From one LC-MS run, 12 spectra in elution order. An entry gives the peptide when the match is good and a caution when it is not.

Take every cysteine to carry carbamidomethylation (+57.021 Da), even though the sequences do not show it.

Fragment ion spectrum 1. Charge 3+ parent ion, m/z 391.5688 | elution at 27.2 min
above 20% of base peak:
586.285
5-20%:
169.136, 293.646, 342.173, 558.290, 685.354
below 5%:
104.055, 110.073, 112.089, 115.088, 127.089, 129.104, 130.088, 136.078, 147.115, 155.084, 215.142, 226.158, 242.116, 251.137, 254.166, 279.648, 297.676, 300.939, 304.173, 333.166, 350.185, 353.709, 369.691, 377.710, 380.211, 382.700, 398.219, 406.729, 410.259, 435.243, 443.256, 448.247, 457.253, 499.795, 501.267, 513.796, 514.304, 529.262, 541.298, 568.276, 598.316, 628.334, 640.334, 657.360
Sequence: RREEQLTLK
ID confidence: 0.90
Precursor error: +14.7 ppm
Share of listed intensity explained: 11%
Observed mass: 1171.685 Da
Marked peaks: [(112.09, "R-NH3 immonium"), (129.10, "y1-H2O"), (130.09, "y1-NH3"), (147.12, "y1"), (350.19, "b5 2+"), (398.22, "b6-NH3 2+"), (406.73, "b6 2+"), (448.25, "b7-H2O 2+"), (457.25, "b7 2+"), (499.80, "y8-H2O 2+"), (513.80, "b8 2+")]

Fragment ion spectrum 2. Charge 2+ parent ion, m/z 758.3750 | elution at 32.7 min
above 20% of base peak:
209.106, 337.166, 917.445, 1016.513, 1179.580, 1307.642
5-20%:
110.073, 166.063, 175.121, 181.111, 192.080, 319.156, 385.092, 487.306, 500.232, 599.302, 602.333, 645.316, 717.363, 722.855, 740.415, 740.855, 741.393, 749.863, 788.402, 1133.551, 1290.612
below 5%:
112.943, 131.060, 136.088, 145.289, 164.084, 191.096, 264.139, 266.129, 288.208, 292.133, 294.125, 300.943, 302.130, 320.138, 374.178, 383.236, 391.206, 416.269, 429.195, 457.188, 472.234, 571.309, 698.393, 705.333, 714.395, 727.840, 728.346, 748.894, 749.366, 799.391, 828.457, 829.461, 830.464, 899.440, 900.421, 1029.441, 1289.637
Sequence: AHQYVEADDAQLR
ID confidence: 0.99
Precursor error: +15.9 ppm
Share of listed intensity explained: 83%
Observed mass: 1514.735 Da
Marked peaks: [(110.07, "H immonium"), (175.12, "y1"), (181.11, "a2"), (191.10, "b2-H2O"), (209.11, "b2"), (264.14, "internal QY-CO"), (266.13, "internal HQ"), (288.21, "y2"), (292.13, "internal QY"), (319.16, "b3-H2O"), (320.14, "b3-NH3"), (337.17, "b3"), (391.21, "internal QYV"), (416.27, "y3"), (429.20, "internal HQY"), (472.23, "a4"), (487.31, "y4"), (500.23, "b4"), (571.31, "a5"), (599.30, "b5"), (602.33, "y5"), (645.32, "y11-H2O 2+"), (717.36, "y6"), (722.86, "y12 2+"), (728.35, "b6"), (749.37, "p-H2O 2+"), (749.86, "p-NH3 2+"), (788.40, "y7"), (799.39, "b7"), (899.44, "y8-H2O"), (900.42, "y8-NH3"), (917.45, "y8"), (1016.51, "y9"), (1029.44, "b9"), (1179.58, "y10"), (1289.64, "y11-H2O"), (1290.61, "y11-NH3"), (1307.64, "y11")]

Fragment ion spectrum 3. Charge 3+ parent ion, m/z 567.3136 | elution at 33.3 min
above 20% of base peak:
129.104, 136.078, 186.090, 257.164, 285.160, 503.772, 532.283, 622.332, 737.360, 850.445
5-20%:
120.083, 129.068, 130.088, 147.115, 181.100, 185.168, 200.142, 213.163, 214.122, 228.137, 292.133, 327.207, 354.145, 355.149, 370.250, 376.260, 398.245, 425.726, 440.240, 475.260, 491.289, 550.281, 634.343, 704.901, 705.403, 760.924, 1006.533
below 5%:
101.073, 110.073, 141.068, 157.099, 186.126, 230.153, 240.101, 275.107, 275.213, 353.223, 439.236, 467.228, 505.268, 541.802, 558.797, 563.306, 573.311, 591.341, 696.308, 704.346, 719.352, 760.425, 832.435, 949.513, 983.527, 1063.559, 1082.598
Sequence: YQNLVVEHKEELAK
ID confidence: 0.90
Precursor error: +14.6 ppm
Share of listed intensity explained: 22%
Observed mass: 1698.919 Da
Marked peaks: [(101.07, "Q immonium"), (110.07, "H immonium"), (129.10, "y1-H2O"), (130.09, "y1-NH3"), (136.08, "Y immonium"), (147.12, "y1"), (200.14, "y2-H2O"), (275.11, "b2-NH3"), (292.13, "b2"), (541.80, "y9 2+"), (591.34, "y10 2+"), (704.90, "y12 2+"), (705.40, "y12 2+ iso1"), (760.43, "y13-NH3 2+"), (760.92, "y13-NH3 2+ iso1"), (983.53, "y8"), (1082.60, "y9")]

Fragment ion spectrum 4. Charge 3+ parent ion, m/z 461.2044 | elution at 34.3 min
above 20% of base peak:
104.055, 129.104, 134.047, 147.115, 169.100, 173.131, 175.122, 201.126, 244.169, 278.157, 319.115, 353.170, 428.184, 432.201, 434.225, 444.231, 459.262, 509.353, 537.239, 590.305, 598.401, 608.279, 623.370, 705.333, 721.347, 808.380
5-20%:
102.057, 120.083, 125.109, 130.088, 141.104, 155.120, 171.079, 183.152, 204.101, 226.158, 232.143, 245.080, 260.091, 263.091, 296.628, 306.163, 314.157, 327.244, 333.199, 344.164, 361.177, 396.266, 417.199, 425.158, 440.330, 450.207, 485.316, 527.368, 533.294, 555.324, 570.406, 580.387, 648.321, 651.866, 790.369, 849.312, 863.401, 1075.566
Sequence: MM(+15.99)HGFNDVQMR
ID confidence: 0.60
Runners-up: M(+15.99)MHGFNDVQMR (prob. 0.30)
Localization is not certain.
Observed mass: 1380.591 Da
Marked peaks (top candidate): [(104.06, "M immonium"), (120.08, "F immonium"), (175.12, "y1"), (306.16, "y2"), (417.20, "y3-NH3"), (425.16, "b7 2+"), (434.23, "y3"), (533.29, "y4"), (648.32, "y5"), (849.31, "b7")]

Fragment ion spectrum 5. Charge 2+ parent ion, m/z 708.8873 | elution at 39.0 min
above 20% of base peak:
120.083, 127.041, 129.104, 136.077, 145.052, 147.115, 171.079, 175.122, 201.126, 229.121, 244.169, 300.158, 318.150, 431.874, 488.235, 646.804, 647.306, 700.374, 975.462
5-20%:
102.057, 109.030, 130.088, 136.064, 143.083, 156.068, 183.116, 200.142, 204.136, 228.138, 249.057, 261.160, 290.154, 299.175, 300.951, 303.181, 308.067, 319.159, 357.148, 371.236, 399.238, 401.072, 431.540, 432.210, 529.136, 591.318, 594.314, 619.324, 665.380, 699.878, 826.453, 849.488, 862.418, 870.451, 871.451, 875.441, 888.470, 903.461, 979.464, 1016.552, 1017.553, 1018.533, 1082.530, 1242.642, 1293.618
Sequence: RLENALETVSER
ID confidence: 0.90
Precursor error: +16.4 ppm
Share of listed intensity explained: 16%
Observed mass: 1415.760 Da
Marked peaks: [(102.06, "E immonium"), (175.12, "y1"), (399.24, "b3"), (591.32, "y5"), (699.88, "p-H2O 2+"), (700.37, "p-NH3 2+"), (826.45, "b7"), (1018.53, "y9"), (1242.64, "b11")]

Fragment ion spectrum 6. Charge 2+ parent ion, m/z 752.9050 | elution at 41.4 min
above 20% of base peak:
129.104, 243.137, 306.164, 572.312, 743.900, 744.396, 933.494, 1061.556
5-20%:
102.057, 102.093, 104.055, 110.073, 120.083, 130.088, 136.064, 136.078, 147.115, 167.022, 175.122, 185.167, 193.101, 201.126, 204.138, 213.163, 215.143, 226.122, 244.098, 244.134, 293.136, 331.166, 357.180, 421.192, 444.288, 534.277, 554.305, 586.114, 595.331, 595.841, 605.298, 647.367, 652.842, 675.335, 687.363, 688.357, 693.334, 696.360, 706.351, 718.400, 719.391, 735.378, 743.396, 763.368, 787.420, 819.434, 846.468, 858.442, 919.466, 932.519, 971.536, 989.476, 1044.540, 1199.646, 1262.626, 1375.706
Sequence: LSDKQSQAILDMR
ID confidence: 0.99
Precursor error: +15.9 ppm
Share of listed intensity explained: 52%
Observed mass: 1503.795 Da
Marked peaks: [(104.06, "M immonium"), (175.12, "y1"), (201.13, "b2"), (244.13, "internal DK"), (306.16, "y2"), (331.17, "internal SDK"), (421.19, "y3"), (534.28, "y4"), (554.31, "b5-H2O"), (572.31, "b5"), (595.33, "y10 2+"), (647.37, "y5"), (652.84, "y11 2+"), (696.36, "y12 2+"), (718.40, "y6"), (743.90, "p-H2O 2+"), (744.40, "p-NH3 2+"), (846.47, "y7"), (858.44, "b8"), (933.49, "y8"), (971.54, "b9"), (1061.56, "y9"), (1199.65, "b11")]

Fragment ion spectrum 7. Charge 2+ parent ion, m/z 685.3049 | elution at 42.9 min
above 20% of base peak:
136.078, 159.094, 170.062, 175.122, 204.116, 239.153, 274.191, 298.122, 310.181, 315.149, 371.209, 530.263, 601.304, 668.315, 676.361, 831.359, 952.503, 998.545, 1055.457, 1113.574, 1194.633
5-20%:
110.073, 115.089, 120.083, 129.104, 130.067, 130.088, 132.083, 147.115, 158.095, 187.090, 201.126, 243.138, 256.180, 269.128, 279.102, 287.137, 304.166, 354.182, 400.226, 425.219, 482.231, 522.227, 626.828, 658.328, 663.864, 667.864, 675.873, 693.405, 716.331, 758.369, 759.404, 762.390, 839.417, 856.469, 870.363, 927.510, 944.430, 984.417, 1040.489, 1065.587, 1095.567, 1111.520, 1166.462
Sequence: WQANSDWGDYK
ID confidence: 0.99
Precursor error: +15.9 ppm
Share of listed intensity explained: 28%
Observed mass: 1368.595 Da
Marked peaks: [(129.10, "y1-H2O"), (130.09, "y1-NH3"), (136.08, "Y immonium"), (147.12, "y1"), (159.09, "W immonium"), (298.12, "b2-NH3"), (310.18, "y2"), (315.15, "b2"), (482.23, "y4"), (668.32, "y5"), (984.42, "y8"), (1055.46, "y9")]
Probable co-eluting peptide: VRDAAYYIIER [z=2] - y1 175.12, b2 256.18, y2 304.17, b3 371.21, y5 693.41, b7 839.42, y6 856.47, y7 927.51, b8 952.50, y8 998.55, b9 1065.59, y9 1113.57, b10 1194.63

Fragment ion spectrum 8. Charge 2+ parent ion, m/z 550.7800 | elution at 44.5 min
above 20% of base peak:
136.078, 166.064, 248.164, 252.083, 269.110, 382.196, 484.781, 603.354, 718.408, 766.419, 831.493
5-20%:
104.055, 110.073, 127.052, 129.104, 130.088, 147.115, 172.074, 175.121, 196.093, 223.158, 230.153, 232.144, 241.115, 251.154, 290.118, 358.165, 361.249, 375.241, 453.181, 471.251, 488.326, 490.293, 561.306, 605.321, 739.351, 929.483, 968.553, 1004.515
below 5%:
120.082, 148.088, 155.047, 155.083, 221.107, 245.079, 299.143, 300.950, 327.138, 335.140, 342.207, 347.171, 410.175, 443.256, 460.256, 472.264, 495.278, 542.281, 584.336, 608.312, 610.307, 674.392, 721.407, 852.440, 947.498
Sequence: GNYYDISIR
ID confidence: 0.99
Precursor error: +14.2 ppm
Share of listed intensity explained: 18%
Observed mass: 1099.545 Da
Marked peaks: [(136.08, "Y immonium"), (155.05, "b2-NH3"), (172.07, "b2"), (175.12, "y1"), (335.14, "b3"), (375.24, "y3"), (488.33, "y4"), (603.35, "y5"), (766.42, "y6"), (929.48, "y7")]
Probable co-eluting peptide: MHILDEITK [z=2] - y1 147.12, y2 248.16, b2 269.11, y3 361.25, b3 382.20, y4 490.29, b4 495.28, y5 605.32, b5 610.31, y6 718.41, b6 739.35, y7 831.49, b7 852.44, y8 968.55

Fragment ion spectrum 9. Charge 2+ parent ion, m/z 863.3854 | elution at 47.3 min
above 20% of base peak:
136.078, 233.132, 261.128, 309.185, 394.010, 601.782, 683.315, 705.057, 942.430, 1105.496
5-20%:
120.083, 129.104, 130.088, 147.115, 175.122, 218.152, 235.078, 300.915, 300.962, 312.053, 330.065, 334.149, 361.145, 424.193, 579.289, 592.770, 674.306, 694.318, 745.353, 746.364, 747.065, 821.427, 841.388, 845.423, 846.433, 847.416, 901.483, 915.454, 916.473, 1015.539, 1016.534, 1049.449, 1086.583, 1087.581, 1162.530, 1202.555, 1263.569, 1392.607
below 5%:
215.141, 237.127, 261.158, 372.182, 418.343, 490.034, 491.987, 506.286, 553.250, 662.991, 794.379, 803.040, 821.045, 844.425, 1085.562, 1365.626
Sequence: M(+15.99)SVETISYYMSNER
ID confidence: 0.90
Precursor error: +10.2 ppm
Share of listed intensity explained: 13%
Observed mass: 1724.756 Da
Marked peaks: [(136.08, "Y immonium"), (175.12, "y1"), (235.08, "b2"), (334.15, "b3"), (746.36, "y12 2+"), (1049.45, "y8"), (1162.53, "y9"), (1263.57, "y10"), (1392.61, "y11")]

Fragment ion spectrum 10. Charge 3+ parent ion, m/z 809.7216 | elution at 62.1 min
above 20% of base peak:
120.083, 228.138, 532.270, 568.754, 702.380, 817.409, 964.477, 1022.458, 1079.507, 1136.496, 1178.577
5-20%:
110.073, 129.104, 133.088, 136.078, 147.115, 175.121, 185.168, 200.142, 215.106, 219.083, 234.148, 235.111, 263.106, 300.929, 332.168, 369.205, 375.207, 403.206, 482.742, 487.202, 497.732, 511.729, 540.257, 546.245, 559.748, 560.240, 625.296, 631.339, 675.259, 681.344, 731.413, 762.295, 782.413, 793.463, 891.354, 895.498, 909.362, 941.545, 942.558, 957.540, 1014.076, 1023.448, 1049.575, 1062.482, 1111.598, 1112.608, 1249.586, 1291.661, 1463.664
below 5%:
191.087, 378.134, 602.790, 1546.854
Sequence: SDFHGMSFLNLVDFDAVYGHR
ID confidence: 0.99
Precursor error: +13.0 ppm
Share of listed intensity explained: 78%
Observed mass: 2426.143 Da
Marked peaks: [(110.07, "H immonium"), (120.08, "F immonium"), (136.08, "Y immonium"), (175.12, "y1"), (191.09, "internal MS-CO"), (200.14, "internal LN-CO"), (215.11, "internal VD"), (219.08, "internal MS"), (228.14, "internal LN"), (235.11, "internal SF"), (263.11, "internal DF"), (369.21, "y3"), (375.21, "internal FLN"), (378.13, "internal DFD"), (482.74, "y8 2+"), (487.20, "b4"), (511.73, "b9 2+"), (532.27, "y4"), (540.26, "y9 2+"), (559.75, "b10-H2O 2+"), (560.24, "b10-NH3 2+"), (568.75, "b10 2+"), (625.30, "b11 2+"), (631.34, "y5"), (675.26, "b6"), (702.38, "y6"), (762.30, "b7"), (817.41, "y7"), (891.35, "b8-H2O"), (909.36, "b8"), (964.48, "y8"), (1022.46, "b9"), (1062.48, "y9-NH3"), (1079.51, "y9"), (1136.50, "b10"), (1178.58, "y10"), (1249.59, "b11"), (1291.66, "y11")]

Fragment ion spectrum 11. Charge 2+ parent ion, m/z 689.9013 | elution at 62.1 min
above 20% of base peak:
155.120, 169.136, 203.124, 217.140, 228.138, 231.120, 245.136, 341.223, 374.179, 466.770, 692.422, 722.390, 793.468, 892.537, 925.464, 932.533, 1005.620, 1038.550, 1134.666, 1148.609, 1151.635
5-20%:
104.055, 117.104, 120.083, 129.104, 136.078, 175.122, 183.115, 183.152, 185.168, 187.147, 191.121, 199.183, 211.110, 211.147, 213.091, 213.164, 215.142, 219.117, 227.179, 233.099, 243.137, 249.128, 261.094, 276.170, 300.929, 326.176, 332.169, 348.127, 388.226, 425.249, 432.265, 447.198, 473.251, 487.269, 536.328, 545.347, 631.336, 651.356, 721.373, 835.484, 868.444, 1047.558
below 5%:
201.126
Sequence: LMELVTFIGVTR
ID confidence: 0.99
Precursor error: +13.8 ppm
Share of listed intensity explained: 33%
Observed mass: 1377.788 Da
Marked peaks: [(104.06, "M immonium"), (120.08, "F immonium"), (175.12, "y1"), (217.14, "a2"), (245.14, "b2"), (276.17, "y2"), (374.18, "b3"), (432.27, "y4"), (473.25, "internal MELV"), (487.27, "b4"), (545.35, "y5"), (692.42, "y6"), (793.47, "y7"), (892.54, "y8"), (1005.62, "y9"), (1134.67, "y10")]
Probable co-eluting peptide: VMTDPIADFLTR [z=2] - b2 231.12, b3 332.17, b4 447.20, y4 536.33, y5 651.36, y6 722.39, y7 835.48, y8 932.53, y9 1047.56, y10 1148.61

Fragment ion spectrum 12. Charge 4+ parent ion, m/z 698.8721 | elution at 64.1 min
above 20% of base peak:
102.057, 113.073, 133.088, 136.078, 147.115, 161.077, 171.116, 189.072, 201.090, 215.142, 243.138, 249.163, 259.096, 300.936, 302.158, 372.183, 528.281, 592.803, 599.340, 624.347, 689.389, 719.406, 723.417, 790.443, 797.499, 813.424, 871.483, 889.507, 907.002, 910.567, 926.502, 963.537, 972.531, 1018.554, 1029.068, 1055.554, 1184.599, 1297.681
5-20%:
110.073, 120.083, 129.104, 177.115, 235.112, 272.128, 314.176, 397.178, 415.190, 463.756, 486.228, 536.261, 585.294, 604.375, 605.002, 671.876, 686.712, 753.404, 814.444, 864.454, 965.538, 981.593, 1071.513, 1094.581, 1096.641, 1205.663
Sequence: GMLYAAELMANTAIHAAEHPAVIQAAK
ID confidence: 0.90
Precursor error: +15.9 ppm
Share of listed intensity explained: 31%
Observed mass: 2791.459 Da
Marked peaks: [(102.06, "E immonium"), (110.07, "H immonium"), (129.10, "y1-H2O"), (136.08, "Y immonium"), (147.12, "y1"), (161.08, "a2"), (189.07, "b2"), (272.13, "internal AAE"), (302.16, "b3"), (314.18, "internal AEL"), (536.26, "b5"), (605.00, "y18 3+"), (671.88, "y13 2+"), (719.41, "y14-H2O 2+"), (797.50, "y8"), (871.48, "y17 2+"), (907.00, "y18 2+"), (972.53, "y19 2+"), (1029.07, "y20 2+")]

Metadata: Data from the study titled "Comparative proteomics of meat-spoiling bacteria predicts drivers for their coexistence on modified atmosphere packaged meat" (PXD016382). Experimental condition: material: bacterial cells; medium: meat simulation medium; time: exponential growth phase. enzyme=trypsin. Spectra were acquired by HCD fragmentation; the instrument was Q Exactive HF-X.